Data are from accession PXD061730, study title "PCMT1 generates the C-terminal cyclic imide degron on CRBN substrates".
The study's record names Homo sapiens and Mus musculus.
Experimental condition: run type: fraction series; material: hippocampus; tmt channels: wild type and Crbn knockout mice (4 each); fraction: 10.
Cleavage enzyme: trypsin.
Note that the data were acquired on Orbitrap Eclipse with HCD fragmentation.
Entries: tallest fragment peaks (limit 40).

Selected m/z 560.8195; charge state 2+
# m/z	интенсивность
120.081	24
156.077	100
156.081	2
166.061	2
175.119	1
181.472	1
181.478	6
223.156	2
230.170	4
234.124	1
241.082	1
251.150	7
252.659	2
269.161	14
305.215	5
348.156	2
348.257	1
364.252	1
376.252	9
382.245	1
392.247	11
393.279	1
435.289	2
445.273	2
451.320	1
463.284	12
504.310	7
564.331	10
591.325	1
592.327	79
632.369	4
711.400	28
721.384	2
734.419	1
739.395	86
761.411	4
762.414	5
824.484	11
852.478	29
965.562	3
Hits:
* (+304.21)-SAEFLLH, 99%
Modified residues: a TMTpro tag on the N-terminus
Theoretical neutral mass: 1119.6249 Da
Error: -0.4 ppm
Bonds covered: 6 of 6
Measured neutral mass: 1119.624 Da
Termini: one end was not made by the enzyme
Stretches of unproven order: none
Annotated peaks: 120.081 imm(F), 156.077 y1, 251.150 y2-H2O, 269.161 y2, 305.215 whole tag, 348.156 int. AEF, 364.252 a1, 382.245 y3, 392.247 b1, 435.289 a2, 445.273 b2-H2O, 463.284 b2, 564.331 a3, 592.327 b3, 711.400 a4, 721.384 b4-H2O, 739.395 b4, 824.484 a5, 852.478 b5, 965.562 b6